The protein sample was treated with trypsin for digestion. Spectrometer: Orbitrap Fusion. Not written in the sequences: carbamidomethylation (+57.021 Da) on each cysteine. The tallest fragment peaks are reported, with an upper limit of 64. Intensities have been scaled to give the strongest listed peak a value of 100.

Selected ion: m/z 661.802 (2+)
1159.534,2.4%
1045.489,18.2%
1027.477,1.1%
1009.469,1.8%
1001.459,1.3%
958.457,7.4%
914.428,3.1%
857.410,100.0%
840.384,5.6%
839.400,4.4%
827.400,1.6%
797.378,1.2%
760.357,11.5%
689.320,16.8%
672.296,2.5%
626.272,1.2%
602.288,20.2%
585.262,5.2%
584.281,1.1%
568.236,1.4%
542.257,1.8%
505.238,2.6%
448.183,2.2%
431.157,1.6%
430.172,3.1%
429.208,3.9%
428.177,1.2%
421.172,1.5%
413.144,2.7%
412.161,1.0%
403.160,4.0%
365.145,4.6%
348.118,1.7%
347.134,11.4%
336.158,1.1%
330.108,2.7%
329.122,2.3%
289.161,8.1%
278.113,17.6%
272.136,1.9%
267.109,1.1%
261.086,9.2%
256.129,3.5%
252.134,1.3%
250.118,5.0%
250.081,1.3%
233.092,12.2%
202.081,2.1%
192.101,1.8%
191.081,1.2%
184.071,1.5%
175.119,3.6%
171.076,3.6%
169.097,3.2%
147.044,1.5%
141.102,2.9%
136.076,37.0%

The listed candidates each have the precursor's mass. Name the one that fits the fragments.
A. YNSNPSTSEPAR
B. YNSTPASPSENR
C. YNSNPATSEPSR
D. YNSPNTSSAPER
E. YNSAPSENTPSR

Pick B, YNSTPASPSENR. The b and y ion matches total 6 for A, 13 for B, 6 for C, 6 for D and 6 for E.

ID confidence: high
Fragment matches: 175.119 [y1], 289.161 [y2], 505.238 [y4], 602.288 [y5], 689.320 [y6], 760.357 [y7], 857.410 [y8], 429.208 [y8++], 958.457 [y9], 1045.489 [y10], 1159.534 [y11], 278.113 [b2], 365.145 [b3], 272.136 [y2-NH3], 584.281 [y5-H2O], 585.262 [y5-NH3], 672.296 [y6-NH3], 336.158 [y6-H2O++], 839.400 [y8-H2O], 840.384 [y8-NH3], 1027.477 [y10-H2O], 261.086 [b2-NH3], 347.134 [b3-H2O], 348.118 [b3-NH3], 448.183 [b4-H2O], 250.118 [a2], 141.102 [internal PA-CO], 169.097 [internal PA], 184.071 [internal NS-H2O], 202.081 [internal NS], 256.129 [internal PAS], 428.177 [internal PSEN], 136.076 [Imm-Y]